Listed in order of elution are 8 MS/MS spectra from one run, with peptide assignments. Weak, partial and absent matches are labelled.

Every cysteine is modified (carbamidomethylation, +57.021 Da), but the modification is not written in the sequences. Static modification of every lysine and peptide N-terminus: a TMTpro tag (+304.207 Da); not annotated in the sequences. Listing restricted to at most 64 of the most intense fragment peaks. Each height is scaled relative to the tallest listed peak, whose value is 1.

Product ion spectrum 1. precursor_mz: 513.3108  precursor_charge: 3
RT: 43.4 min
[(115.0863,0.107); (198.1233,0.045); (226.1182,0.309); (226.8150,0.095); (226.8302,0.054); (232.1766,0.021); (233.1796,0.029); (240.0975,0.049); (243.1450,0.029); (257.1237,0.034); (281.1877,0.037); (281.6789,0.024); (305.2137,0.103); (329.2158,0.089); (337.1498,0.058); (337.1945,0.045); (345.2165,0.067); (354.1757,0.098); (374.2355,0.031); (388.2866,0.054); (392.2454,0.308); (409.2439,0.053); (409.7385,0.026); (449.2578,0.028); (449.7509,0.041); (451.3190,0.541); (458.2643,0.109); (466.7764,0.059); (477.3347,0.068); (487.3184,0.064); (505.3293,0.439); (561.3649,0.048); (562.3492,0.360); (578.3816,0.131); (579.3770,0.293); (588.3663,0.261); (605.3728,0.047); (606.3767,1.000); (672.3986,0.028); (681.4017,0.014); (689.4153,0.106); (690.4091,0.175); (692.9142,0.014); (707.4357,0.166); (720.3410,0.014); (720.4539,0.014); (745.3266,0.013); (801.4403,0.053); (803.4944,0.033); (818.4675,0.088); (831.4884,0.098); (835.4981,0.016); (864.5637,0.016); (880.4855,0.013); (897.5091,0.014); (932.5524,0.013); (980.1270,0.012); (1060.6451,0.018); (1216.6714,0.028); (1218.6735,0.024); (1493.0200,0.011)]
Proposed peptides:
- SLTPQQQK [99%]
Peak annotations: 198.1233 = int. PQ-28, 226.1182 = int. PQ, 257.1237 = int. QQ, 281.6789 = y2-17^2, 305.2137 = whole tag, 354.1757 = int. PQQ, 392.2454 = b1, 409.7385 = y4-17^2, 451.3190 = y1, 458.2643 = y5-17^2, 466.7764 = y5^2, 477.3347 = a2, 487.3184 = b2-18, 505.3293 = b2, 561.3649 = y2-18, 562.3492 = y2-17, 578.3816 = a3, 579.3770 = y2, 588.3663 = b3-18, 606.3767 = b3, 690.4091 = y3-17, 707.4357 = y3, 803.4944 = a5, 818.4675 = y4-17, 831.4884 = b5, 835.4981 = y4, 932.5524 = y5

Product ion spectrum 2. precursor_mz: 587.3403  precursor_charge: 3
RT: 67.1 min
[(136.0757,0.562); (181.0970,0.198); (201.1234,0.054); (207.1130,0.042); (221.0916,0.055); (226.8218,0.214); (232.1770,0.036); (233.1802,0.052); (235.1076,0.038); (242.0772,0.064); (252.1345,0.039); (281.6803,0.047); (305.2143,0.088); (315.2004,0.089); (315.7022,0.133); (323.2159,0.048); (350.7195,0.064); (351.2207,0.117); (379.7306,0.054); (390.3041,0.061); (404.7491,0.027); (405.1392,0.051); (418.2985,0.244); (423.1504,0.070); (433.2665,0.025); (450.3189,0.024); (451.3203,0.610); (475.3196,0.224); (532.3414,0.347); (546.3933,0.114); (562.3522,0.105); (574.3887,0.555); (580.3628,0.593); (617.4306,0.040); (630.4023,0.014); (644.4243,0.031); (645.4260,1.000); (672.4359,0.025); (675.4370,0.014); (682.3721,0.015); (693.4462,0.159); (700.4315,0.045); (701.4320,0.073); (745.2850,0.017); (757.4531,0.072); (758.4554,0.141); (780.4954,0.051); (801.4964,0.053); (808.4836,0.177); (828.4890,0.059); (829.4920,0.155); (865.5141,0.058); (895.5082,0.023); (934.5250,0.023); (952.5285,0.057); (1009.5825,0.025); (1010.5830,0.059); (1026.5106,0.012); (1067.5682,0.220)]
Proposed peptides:
- LGVAYGSDLEK [99%]
Peak annotations: 136.0757 = imm(Y), 207.1130 = int. AY-28, 221.0916 = int. YG, 235.1076 = int. AY, 281.6803 = y2-18^2, 305.2143 = whole tag, 390.3041 = a1, 418.2985 = b1, 423.1504 = int. YGSD, 451.3203 = y1, 475.3196 = b2, 546.3933 = a3, 562.3522 = y2-18, 574.3887 = b3, 580.3628 = y2, 617.4306 = a4, 645.4260 = b4, 675.4370 = y3-18, 693.4462 = y3, 780.4954 = a5, 808.4836 = b5, 865.5141 = b6, 895.5082 = y5, 934.5250 = b7-18, 1067.5682 = b8

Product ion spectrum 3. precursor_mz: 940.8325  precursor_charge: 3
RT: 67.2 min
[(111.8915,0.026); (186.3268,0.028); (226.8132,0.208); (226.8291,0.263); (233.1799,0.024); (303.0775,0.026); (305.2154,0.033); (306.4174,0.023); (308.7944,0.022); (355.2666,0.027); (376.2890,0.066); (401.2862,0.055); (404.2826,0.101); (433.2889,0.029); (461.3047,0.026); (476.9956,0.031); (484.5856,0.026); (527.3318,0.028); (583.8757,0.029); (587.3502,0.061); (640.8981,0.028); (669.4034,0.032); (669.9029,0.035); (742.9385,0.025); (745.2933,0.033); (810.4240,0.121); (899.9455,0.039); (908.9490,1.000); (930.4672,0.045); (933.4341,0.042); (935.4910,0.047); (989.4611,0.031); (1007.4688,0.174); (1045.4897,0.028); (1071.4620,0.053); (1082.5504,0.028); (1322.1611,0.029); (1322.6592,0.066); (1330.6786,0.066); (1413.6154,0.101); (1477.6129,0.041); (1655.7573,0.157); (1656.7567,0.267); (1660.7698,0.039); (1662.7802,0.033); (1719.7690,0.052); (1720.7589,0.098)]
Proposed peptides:
- KQTSLNGFYQDNGGDADLLR [90%]
Peak annotations: 305.2154 = whole tag, 401.2862 = y3, 433.2889 = b2^2, 527.3318 = b4^2, 583.8757 = b5^2, 587.3502 = y5, 640.8981 = b6^2, 669.4034 = b7^2, 669.9029 = b7^2 13C, 742.9385 = b8^2, 930.4672 = y9, 1045.4897 = y10

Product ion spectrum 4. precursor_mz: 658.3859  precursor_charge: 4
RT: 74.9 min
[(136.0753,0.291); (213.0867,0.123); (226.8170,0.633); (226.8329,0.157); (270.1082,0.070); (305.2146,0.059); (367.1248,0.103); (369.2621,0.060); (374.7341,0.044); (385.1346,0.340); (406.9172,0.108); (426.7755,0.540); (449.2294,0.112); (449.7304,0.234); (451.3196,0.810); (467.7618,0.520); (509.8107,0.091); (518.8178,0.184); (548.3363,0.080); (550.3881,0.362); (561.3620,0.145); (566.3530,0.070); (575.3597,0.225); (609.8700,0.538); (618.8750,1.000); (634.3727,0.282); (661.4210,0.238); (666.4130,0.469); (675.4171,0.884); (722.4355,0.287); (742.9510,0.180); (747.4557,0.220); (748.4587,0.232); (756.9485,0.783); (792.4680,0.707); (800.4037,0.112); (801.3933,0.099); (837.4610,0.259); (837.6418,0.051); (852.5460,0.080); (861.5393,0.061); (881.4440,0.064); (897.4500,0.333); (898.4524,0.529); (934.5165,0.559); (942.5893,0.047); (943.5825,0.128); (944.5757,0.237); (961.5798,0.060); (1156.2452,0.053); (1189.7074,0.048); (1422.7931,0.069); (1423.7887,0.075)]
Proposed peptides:
- KDPSLSLYAIPDGDVK [99%]
Peak annotations: 136.0753 = imm(Y), 213.0867 = int. DP, 270.1082 = int. PDG, 305.2146 = whole tag, 369.2621 = b1^2, 385.1346 = int. PDGD, 426.7755 = b2^2, 451.3196 = y1, 467.7618 = y6^2, 509.8107 = b4-18^2, 518.8178 = b4^2, 550.3881 = y2, 566.3530 = b5-18^2, 575.3597 = b5^2, 609.8700 = b6-18^2, 618.8750 = b6^2, 666.4130 = b7-18^2, 675.4171 = b7^2, 722.4355 = y4, 756.9485 = b8^2, 792.4680 = b9^2, 837.4610 = y5, 852.5460 = b2, 934.5165 = y6
Another precursor seems to contribute: ESILLTIPPGSQAGQR, charge 3, m/z 657.71; its peaks: 634.3727 = b3, 747.4557 = b4, 800.4037 = y8, 897.4500 = y9

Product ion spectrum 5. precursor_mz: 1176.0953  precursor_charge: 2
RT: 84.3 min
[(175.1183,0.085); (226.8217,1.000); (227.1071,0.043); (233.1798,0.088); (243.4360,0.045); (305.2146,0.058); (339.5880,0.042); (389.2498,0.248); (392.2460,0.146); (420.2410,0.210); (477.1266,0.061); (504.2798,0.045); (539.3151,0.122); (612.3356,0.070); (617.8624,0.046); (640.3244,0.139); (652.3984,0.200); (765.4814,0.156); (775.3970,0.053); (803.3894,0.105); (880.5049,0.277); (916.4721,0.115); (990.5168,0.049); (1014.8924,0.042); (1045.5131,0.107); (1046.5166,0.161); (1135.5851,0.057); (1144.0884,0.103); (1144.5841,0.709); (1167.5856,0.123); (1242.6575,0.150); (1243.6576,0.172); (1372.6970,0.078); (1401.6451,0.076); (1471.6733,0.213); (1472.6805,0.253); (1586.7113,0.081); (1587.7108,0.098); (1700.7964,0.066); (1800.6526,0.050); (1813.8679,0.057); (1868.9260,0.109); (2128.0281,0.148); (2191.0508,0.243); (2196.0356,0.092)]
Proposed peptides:
- SFLLDAGAEYNGYAADLTR [90%]
Peak annotations: 175.1183 = y1, 305.2146 = whole tag, 389.2498 = y3, 392.2460 = b1, 504.2798 = y4, 539.3151 = b2, 652.3984 = b3, 765.4814 = b4, 880.5049 = b5, 1167.5856 = precursor-17^2, 1471.6733 = y14, 1472.6805 = y14 13C, 1586.7113 = y15, 1587.7108 = y15 13C

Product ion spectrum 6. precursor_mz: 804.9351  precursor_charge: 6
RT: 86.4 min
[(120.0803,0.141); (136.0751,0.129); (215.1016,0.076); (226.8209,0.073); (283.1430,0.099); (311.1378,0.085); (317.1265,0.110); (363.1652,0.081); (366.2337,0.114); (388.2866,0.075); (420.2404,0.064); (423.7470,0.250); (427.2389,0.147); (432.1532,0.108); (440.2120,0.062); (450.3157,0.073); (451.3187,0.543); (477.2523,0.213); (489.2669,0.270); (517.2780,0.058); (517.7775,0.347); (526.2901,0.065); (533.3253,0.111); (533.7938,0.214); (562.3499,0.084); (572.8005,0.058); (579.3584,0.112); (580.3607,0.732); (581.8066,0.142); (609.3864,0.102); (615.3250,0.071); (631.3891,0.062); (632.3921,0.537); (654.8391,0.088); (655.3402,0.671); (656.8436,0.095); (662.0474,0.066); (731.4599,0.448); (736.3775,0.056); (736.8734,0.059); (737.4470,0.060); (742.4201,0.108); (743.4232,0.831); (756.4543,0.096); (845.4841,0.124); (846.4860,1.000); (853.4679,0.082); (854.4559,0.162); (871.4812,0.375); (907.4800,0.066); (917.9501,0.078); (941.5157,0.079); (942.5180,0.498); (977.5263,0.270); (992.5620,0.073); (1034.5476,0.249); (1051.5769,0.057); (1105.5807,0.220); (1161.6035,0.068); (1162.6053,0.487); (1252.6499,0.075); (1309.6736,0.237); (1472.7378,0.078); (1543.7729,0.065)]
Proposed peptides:
- AHPDVELYTASIDQGLNEHGYIIPGLGDAGDKIFGTK [60%]
Peak annotations: 120.0803 = imm(F), 136.0751 = imm(Y), 451.3187 = y1, 477.2523 = b6^2, 533.7938 = b7^2, 609.3864 = y3, 615.3250 = b8^2, 656.8436 = b9-18^2, 662.0474 = y14^3, 737.4470 = y8^2, 756.4543 = y4, 992.5620 = y14^2
Another precursor seems to contribute: DLVVDMGQFYAQYEK, charge 3, m/z 805.42; its peaks: 533.3253 = b2, 580.3607 = y2, 632.3921 = b3, 731.4599 = b4, 743.4232 = y3, 846.4860 = b5, 871.4812 = y4, 942.5180 = y5, 977.5263 = b6, 1034.5476 = b7, 1105.5807 = y6, 1162.6053 = b8, 1252.6499 = y7, 1309.6736 = b9, 1472.7378 = b10, 1543.7729 = b11

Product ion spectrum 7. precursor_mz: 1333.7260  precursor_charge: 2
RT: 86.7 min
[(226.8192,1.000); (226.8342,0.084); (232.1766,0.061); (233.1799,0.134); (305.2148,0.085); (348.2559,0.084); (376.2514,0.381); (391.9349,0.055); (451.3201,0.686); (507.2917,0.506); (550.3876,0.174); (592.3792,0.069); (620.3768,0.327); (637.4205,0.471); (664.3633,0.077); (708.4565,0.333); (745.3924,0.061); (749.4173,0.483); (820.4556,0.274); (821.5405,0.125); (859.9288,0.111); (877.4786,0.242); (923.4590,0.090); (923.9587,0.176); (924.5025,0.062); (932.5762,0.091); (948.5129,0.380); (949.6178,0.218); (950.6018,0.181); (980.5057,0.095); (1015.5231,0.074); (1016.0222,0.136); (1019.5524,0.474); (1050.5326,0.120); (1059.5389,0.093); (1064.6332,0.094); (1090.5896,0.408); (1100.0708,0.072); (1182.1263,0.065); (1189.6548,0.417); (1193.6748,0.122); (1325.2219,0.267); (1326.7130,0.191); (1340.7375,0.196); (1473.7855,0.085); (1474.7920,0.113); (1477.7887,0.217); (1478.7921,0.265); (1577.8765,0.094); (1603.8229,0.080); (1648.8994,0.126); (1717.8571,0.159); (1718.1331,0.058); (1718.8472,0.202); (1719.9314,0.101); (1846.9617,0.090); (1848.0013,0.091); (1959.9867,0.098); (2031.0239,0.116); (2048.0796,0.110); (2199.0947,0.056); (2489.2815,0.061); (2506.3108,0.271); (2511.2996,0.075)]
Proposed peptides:
- AMIEAGAAAVHFEDQLASVK [99%]
Peak annotations: 305.2148 = whole tag, 348.2559 = a1, 376.2514 = b1, 451.3201 = y1, 507.2917 = b2, 550.3876 = y2, 592.3792 = a3, 620.3768 = b3, 637.4205 = y3, 708.4565 = y4, 749.4173 = b4, 820.4556 = b5, 821.5405 = y5, 877.4786 = b6, 923.4590 = b15^2, 923.9587 = b15^2 13C, 932.5762 = y6-17, 948.5129 = b7, 1015.5231 = b17^2, 1016.0222 = b17^2 13C, 1019.5524 = b8, 1050.5326 = b18-17^2, 1064.6332 = y7, 1090.5896 = b9, 1189.6548 = b10, 1193.6748 = y8, 1325.2219 = precursor-17^2, 1326.7130 = b11, 1340.7375 = y9, 1473.7855 = b12, 1474.7920 = b12 13C, 1477.7887 = y10, 1478.7921 = y10 13C, 1717.8571 = b14, 1718.8472 = b14 13C, 2199.0947 = b19-17

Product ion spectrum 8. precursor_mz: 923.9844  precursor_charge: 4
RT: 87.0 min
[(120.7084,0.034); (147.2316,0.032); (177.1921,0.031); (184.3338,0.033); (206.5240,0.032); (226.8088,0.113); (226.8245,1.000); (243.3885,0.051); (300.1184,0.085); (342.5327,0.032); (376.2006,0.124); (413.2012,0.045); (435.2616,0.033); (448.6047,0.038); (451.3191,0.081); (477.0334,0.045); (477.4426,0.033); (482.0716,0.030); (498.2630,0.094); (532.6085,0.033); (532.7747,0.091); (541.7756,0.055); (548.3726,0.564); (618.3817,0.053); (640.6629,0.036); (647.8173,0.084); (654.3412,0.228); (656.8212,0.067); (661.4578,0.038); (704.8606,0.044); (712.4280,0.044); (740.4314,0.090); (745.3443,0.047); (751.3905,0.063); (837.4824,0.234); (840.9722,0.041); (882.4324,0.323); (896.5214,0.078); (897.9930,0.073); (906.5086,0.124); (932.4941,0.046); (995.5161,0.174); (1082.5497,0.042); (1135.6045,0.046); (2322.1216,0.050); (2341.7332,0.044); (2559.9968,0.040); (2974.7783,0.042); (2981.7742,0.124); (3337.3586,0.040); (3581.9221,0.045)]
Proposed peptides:
- SFDPMISETLVEVM[+15.9949]NAEGPQLHTNAIPK [90%]
Peak annotations: 451.3191 = y1, 548.3726 = y2, 654.3412 = b3, 661.4578 = y3, 740.4314 = y11^2, 751.3905 = b4, 882.4324 = b5, 995.5161 = b6, 1082.5497 = b7

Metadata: Proteins were subjected to digestion with trypsin. Analysis was carried out on Orbitrap Fusion Lumos.